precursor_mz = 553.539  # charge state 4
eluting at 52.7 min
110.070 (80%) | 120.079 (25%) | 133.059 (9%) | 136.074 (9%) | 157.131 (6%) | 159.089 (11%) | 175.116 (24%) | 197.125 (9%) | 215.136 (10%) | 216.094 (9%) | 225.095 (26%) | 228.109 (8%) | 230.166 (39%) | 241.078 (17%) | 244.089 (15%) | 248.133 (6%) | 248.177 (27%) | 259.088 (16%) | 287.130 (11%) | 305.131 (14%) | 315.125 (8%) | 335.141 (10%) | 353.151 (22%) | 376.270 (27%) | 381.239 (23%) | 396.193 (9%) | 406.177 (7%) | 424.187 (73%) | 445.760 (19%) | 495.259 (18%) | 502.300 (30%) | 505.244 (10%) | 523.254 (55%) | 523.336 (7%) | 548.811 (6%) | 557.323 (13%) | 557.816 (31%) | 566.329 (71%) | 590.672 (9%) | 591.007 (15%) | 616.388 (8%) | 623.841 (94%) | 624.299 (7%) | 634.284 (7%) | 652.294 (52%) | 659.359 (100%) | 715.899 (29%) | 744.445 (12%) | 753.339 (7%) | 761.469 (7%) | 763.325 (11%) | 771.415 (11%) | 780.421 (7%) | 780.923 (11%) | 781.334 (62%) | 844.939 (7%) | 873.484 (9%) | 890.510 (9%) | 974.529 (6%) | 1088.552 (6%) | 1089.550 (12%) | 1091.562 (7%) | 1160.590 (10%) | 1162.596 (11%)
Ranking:
  HSQAVEELADQLEQTK[TMT6plex]R (0.99)
Theoretical neutral mass: 2210.1494 Da | Backbone bonds with an ion: 13 of 16 | Protein match: Myosin-9 (Myh9, Q8VDD5) | Position in protein: 1194-1210 | Species: Mus musculus | Precursor neutral mass: 2210.127 Da
Fragment ions: {"110.070": "imm(H)", "175.116": "y1", "216.094": "internal SQ", "225.095": "b2", "230.166": "whole tag", "241.078": "internal EE-H2O", "244.089": "internal DQ", "259.088": "internal EE", "287.130": "internal SQA", "315.125": "internal ADQ", "335.141": "b3-H2O", "353.151": "b3", "381.239": "y4^2", "396.193": "a4", "406.177": "b4-H2O", "424.187": "b4", "445.760": "y5^2", "495.259": "a5", "502.300": "y6^2", "505.244": "b5-H2O", "523.254": "b5", "557.323": "y7-H2O^2", "557.816": "y7-NH3^2", "566.329": "y7^2", "616.388": "y3-NH3", "623.841": "y8^2", "624.299": "a6", "634.284": "b6-H2O", "652.294": "b6", "659.359": "y9^2", "715.899": "y10^2", "744.445": "y4-NH3", "753.339": "a7", "761.469": "y4", "763.325": "b7-H2O", "771.415": "y11-H2O^2", "780.421": "y11^2", "780.923": "y11^2 13C", "781.334": "b7", "844.939": "y12^2", "873.484": "y5-NH3", "890.510": "y5"}

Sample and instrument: The origin of the sample is Mus musculus. Experimental condition: run type: fraction series; material: striatum; mixed conditions: vehicle + L-dopa and sitagliptin + L-dopa; fraction: fraction 09. Proteolysis was carried out with trypsin. Data were collected with HCD fragmentation on Orbitrap Exploris 240.